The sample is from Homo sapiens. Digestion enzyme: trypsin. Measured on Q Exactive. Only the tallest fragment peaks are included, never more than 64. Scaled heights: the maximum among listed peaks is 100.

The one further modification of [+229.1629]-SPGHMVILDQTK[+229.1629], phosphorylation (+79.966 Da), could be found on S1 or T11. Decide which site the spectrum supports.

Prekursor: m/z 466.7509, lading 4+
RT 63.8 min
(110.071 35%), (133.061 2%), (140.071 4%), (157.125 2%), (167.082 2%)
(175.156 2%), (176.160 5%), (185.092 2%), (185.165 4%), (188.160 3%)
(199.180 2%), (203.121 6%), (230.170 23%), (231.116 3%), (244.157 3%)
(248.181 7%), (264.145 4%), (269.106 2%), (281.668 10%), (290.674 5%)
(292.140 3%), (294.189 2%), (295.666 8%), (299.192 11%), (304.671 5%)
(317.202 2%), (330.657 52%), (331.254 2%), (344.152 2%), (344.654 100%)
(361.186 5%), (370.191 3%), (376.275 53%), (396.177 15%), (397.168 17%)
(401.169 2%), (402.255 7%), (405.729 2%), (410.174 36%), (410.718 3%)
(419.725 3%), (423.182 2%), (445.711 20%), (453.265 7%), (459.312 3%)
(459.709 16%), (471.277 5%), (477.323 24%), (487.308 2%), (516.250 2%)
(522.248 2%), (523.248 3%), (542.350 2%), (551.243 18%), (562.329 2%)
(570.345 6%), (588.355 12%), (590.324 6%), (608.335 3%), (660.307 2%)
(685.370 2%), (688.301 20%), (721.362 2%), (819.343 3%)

There is a fit between b4++ at 344.654, b5++ at 410.174 and y2 at 477.323 and S1, and none between b4++ at 344.654, b5++ at 410.174 and y2 at 477.323 and T11. Modification site S1, peptide [+229.1629]-S[+79.9663]PGHMVILDQTK[+229.1629].

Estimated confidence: very strong, 99%
Peak assignments:
- 110.07: Imm-H
- 203.12: MV-CO internal
- 230.17: intact tag
- 231.12: MV internal
- 269.11: HM internal
- 292.14: PGH internal
- 294.19: y3-H2O++
- 295.67: b4-H3PO4++
- 344.65: b4++
- 361.19: b5-H3PO4++
- 376.28: y1
- 397.17: b1
- 401.17: b5-H2O++
- 410.17: b5++
- 410.72: b6-H3PO4++
- 423.18: PGHM internal
- 453.27: b3-H3PO4
- 459.31: y2-H2O
- 459.71: b6++
- 477.32: y2
- 516.25: b7++
- 522.25: PGHMV internal
- 523.25: a3
- 551.24: b3
- 588.36: y3-NH3
- 590.32: b4-H3PO4
- 660.31: a4
- 688.30: b4
- 721.36: b5-H3PO4
- 819.34: b5